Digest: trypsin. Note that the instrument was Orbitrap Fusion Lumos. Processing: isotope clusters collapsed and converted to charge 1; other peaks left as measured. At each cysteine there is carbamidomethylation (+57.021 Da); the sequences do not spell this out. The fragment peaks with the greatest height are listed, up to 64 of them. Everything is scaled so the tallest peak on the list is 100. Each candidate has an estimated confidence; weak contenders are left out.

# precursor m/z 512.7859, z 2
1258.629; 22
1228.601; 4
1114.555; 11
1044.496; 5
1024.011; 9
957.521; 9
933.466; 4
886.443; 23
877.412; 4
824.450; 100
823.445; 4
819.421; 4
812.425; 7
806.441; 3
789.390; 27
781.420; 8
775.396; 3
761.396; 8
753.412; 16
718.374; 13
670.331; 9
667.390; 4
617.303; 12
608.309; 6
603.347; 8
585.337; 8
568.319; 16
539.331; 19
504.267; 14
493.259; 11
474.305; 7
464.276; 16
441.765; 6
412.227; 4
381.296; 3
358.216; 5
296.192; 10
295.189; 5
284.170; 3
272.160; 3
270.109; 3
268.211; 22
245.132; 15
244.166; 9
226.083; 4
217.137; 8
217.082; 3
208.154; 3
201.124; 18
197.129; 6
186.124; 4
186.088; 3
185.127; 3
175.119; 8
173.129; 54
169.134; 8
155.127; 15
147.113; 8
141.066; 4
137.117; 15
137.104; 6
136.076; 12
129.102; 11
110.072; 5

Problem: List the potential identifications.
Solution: SIAK(+8)EGFEK(+8), 99%

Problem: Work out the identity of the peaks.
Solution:
137.117: y1-H2O
155.127: y1
173.129: a2
201.124: b2
244.166: a3
272.160: b3
284.170: y2
617.303: y5
753.412: y6
806.441: y7-H2O
824.450: y7

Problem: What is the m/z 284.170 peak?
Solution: The peak at m/z 284.170 is assigned to y2, which represents the last 2 residues (EK), charge 1+.

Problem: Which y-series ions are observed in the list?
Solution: y1, y2, y5, y6 and y7.

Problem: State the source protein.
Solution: 60 kDa heat shock protein, mitochondrial (HSPD1, P10809), residues 122 to 130.

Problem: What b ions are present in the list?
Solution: b2 and b3.